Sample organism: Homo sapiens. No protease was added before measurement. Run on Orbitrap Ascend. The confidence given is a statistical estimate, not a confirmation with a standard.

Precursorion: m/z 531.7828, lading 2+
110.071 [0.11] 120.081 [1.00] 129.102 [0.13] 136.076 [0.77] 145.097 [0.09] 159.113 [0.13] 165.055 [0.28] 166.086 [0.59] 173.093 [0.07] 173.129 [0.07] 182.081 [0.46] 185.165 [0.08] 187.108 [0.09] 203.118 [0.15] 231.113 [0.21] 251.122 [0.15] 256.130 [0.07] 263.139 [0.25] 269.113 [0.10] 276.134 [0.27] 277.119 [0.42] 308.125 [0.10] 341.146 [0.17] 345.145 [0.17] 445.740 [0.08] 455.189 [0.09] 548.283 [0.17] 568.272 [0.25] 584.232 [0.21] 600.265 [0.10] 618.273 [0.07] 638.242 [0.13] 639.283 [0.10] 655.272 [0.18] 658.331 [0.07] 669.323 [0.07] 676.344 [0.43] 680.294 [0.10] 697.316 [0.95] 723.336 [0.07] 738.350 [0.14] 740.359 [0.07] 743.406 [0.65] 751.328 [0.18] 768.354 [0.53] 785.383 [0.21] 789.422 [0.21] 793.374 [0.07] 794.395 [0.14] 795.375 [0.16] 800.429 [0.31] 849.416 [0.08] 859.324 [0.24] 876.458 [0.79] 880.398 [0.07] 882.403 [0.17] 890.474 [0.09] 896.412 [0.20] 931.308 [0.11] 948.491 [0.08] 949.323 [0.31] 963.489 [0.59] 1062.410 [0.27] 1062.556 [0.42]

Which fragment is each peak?
166.09 -> y1 | 263.14 -> y2 | 548.28 -> y4 | 676.34 -> y5 | 789.42 -> y6 | 876.46 -> y7 | 963.49 -> y8 | 187.11 -> b2 | 800.43 -> b7 | 658.33 -> y5-H2O | 256.13 -> b3-H2O | 159.11 -> a2 | 1062.56 -> parent | 120.08 -> Imm-F

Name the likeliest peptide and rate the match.
1. VSSLQREPF: firm

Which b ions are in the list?
b2 and b7.

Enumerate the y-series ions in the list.
y1, y2, y4, y5, y6, y7 and y8.

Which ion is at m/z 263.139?
m/z 263.139, ion y2, the last 2 residues (PF), charge 1+.

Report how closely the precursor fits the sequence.
The m/z calculates to 531.7826, so the error is +0.5 ppm.